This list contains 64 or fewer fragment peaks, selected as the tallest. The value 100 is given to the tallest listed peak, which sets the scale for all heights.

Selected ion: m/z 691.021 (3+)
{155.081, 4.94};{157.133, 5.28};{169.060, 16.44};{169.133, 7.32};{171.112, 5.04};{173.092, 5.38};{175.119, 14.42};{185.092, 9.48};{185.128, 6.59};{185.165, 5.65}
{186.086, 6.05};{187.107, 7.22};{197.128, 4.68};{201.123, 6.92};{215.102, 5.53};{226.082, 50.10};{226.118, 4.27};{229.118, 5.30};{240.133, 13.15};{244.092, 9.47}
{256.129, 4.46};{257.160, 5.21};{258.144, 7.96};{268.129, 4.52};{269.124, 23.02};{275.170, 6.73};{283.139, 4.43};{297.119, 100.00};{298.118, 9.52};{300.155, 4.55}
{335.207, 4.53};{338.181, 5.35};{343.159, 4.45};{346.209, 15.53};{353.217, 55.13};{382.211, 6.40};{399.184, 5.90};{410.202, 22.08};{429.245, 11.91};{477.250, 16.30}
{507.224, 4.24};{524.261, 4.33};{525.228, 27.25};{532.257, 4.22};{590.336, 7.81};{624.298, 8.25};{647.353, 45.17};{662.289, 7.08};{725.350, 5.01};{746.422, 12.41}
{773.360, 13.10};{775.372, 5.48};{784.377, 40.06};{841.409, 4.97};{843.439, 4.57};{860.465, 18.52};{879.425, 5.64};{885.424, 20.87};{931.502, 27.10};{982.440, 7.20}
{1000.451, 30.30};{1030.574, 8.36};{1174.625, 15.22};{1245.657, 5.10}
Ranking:
* AN(-nh3)GALDVTTAGSVANVGLMAQK 0.70
* another sequence or form 0.30
Precursor neutral mass: 2070.041 Da
Annotation: 155.08 [internal TA-H2O] | 157.13 [internal AL-CO] | 169.06 [b2+] | 171.11 [internal VA] | 173.09 [internal TA] | 185.13 [internal AL] | 186.09 [internal AN] | 187.11 [internal SV] | 201.12 [internal VT] | 215.10 [internal DV] | 226.08 [b3+] | 229.12 [internal LD] | 257.16 [y2-H2O+] | 258.14 [y2-NH3+] | 269.12 [a4+] | 275.17 [y2+] | 297.12 [b4+] | 300.16 [internal ALD] | 346.21 [y3+] | 410.20 [b5+] | 477.25 [y4+] | 507.22 [b6-H2O+] | 525.23 [b6+] | 590.34 [y5+] | 624.30 [b7+] | 647.35 [y6+] | 725.35 [b8+] | 746.42 [y7+] | 843.44 [y8-NH3+] | 860.47 [y8+] | 879.43 [b10-H2O+] | 931.50 [y9+] | 1030.57 [y10+] | 1174.63 [y12+] | 1245.66 [y13+]

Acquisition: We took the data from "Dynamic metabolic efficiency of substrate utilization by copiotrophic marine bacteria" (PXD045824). The study's record names Alteromonas macleodii and Ruegeria pomeroyi DSS-3. Conditions of this sample: strain: DSS-3; material: cells; medium: acetate. Digestion was done with trypsin. Which instrument? Orbitrap Fusion.